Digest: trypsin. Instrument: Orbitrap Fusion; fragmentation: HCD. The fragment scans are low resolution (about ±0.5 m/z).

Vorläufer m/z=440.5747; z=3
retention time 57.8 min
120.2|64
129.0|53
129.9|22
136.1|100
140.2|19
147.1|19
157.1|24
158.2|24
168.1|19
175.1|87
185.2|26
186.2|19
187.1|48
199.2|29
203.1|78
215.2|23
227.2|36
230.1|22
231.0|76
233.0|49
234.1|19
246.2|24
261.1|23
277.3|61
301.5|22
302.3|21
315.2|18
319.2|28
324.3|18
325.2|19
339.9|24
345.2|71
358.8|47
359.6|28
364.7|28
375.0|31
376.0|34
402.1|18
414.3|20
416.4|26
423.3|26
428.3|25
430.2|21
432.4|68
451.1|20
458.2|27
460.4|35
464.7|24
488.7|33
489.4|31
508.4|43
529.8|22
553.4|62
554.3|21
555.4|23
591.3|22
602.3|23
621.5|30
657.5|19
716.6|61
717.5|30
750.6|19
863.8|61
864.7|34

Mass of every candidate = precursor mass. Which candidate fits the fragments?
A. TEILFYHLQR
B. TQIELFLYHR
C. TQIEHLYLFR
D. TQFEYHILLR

(A)
Matched b and y ion counts: 10 for A, 4 for B, 3 for C and 3 for D.

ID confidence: 99%
Peak identities: Imm-Y (136.1), y1 (175.1), a2 (203.1), b2 (231.0), y6++ (432.4), Imm-F (120.2), y4 (553.4), y4++ (277.3), y5 (716.6), y5++ (358.8), y7++ (488.7), y5 isotope (717.5), y3 (416.4), y1-NH3 (158.2), y4 isotope (554.3)